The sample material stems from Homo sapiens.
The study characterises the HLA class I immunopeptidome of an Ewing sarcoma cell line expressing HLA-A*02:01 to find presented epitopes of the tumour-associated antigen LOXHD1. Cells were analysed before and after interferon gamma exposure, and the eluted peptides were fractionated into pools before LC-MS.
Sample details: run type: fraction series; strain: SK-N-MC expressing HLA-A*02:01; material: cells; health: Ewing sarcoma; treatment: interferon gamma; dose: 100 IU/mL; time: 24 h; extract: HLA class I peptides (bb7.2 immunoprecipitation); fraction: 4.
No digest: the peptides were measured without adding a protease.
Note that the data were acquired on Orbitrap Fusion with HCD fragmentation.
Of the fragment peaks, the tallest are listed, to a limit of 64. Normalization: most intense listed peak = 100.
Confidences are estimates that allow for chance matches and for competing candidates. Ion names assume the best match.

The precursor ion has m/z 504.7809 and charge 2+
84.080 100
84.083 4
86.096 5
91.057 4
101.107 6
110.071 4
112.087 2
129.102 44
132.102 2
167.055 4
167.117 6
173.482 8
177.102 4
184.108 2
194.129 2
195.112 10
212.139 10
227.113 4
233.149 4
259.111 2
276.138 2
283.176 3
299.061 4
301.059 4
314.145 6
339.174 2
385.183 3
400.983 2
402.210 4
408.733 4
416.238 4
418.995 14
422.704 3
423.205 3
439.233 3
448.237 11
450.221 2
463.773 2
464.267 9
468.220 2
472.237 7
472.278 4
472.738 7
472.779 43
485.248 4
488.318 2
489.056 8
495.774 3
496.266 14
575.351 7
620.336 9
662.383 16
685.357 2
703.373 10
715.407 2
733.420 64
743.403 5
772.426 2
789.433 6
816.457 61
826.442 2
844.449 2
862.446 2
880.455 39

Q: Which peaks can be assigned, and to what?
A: y1 = 132.102; y2 = 233.149; y4 = 488.318; y5 = 575.351; y6 = 662.383; y7 = 733.420; y8 = 880.455; b2 = 276.138; b6²⁺ = 339.174; b8²⁺ = 439.233; y7-H2O = 715.407; y8-CH4SO = 816.457; y8-H2O = 862.446; b2-CH4SO = 212.139; b2-NH3 = 259.111; b3-CH4SO = 283.176; a1 = 101.107; precursor-CH4SO²⁺ = 472.779; precursor-H2O²⁺ = 495.774; precursor-NH3²⁺ = 496.266; int(ASSR) = 402.210; imm. K-NH3 = 84.080; imm. L/I = 86.096; imm. R-NH3 = 112.087

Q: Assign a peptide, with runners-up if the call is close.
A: KM[Oxidation]ASSRVTL
Confidence: almost certain

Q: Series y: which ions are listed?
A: y1, y2, y4, y5, y6, y7 and y8.

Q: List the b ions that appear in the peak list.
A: b2, b6 and b8.